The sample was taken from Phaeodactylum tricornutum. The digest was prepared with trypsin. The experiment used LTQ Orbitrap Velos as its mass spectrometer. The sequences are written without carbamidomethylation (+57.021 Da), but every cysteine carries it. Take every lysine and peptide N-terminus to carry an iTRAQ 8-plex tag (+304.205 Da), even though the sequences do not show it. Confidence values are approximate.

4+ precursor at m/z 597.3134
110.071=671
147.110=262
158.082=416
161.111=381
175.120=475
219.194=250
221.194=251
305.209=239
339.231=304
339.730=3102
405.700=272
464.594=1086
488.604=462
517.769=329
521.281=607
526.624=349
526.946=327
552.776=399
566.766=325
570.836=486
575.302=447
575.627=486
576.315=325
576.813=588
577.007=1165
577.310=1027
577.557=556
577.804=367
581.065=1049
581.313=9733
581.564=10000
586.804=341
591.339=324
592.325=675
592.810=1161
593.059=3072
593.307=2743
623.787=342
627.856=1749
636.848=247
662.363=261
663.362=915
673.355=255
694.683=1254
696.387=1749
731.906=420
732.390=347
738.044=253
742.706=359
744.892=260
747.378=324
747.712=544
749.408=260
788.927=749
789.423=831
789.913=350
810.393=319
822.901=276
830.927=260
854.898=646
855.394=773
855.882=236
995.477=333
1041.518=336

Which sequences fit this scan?
SQ[Deamidated]AAM[Oxidation]NAHNTVFDAKR
Conf.: almost certain, 98%

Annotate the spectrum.
175.120 = y1 +R, 339.730 = y3^2 +AK, 570.836 = y7^2, 627.856 = y8^2 +N, 696.387 = y9^2 +H, 464.594 = y9^3, 731.906 = y10^2 +A, 788.927 = y11^2 +N, 575.302 = y12^3 +M[Oxidation], 521.281 = b2 +SQ[Deamidated], 592.325 = b3 +A, 663.362 = b4 +A, 810.393 = b5 +M[Oxidation], 995.477 = b7 +NA, 566.766 = b8^2 +H, 623.787 = b9^2 +N, 854.898 = b13^2, 738.044 = b15^3 +AK, 581.313 = parent-CH4SO^4, 592.810 = parent-H2O^4, 593.059 = parent-NH3^4, 110.071 = imm. H, 581.564 = parent-CH4SO^4 iso1, 593.307 = parent-NH3^4 iso1, 789.423 = y11^2 iso1, 855.394 = b13^2 iso1